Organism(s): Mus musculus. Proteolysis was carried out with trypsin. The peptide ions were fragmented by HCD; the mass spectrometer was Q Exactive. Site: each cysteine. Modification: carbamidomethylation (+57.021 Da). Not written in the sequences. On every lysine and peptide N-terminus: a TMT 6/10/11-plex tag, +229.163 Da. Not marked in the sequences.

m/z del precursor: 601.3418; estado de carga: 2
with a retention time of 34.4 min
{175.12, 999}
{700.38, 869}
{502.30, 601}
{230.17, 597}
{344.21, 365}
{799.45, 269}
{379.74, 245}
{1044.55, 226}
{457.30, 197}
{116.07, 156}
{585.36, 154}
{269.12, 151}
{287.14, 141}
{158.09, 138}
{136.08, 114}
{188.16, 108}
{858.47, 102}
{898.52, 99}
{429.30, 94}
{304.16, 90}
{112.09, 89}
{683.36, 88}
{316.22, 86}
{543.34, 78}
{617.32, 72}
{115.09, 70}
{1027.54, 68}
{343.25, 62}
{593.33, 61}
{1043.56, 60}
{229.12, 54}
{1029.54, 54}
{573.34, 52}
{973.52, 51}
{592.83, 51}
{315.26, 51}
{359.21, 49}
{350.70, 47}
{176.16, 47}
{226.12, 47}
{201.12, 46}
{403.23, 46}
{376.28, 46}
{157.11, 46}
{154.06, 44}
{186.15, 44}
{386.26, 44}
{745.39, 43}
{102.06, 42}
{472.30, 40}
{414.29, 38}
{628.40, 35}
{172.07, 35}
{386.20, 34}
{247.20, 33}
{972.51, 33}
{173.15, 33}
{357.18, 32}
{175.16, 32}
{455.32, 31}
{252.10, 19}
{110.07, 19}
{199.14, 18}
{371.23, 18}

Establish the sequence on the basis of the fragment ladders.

The precursor appears at m/z 601.3418 with charge 2+; its neutral mass is 1200.669 Da.

y-ion series, C-terminus onward, starting at 19.018 (water plus a proton):
y1 175.12: +156.10 = R
y2 304.16: +129.04 = E
y3 403.23: +99.07 = V
y4 502.30: +99.07 = V
y5 617.32: +115.02 = D
y6 745.39: +128.07 = Q
y7 858.47: +113.08 = L/I
Intact peptide (MH+) less the final y ion: 343.21 = N with the terminal +229.16

b ions in order from the N-terminus, measured from a proton (1.007):
b1 344.21: +343.20 = N with the terminal +229.16
b2 457.30: +113.09 = L/I
b3 585.36: +128.06 = Q
b4 700.38: +115.02 = D
b5 799.45: +99.07 = V
b6 898.52: +99.07 = V
From: last b ion; to: whole peptide (MH+ - H2O); difference: 285.15 = a gap that fits E + R, or V + W (order open)

Record: peptide NLQDVVER, matched; mass 1200.667 Da, calculated. Telling L from I takes more than these masses.

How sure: 99%
Ion assignments:
ion	m/z
imm. E	102.06
imm. R-17	112.09
y1-18	157.11
y1-17	158.09
y1	175.12
int(VV)	199.14
int(VE-28)	201.12
int(VE)	229.12
cleaved tag	230.17
y2-17	287.14
y2	304.16
a1	316.22
b1	344.21
int(LQD)	357.18
y3-17	386.20
y3	403.23
a2	429.30
b2	457.30
y4	502.30
b3	585.36
prec-17^2	592.83
prec-17^2 M+1	593.33
y5	617.32
b4-17	683.36
b4	700.38
y6	745.39
b5	799.45
y7	858.47
b6	898.52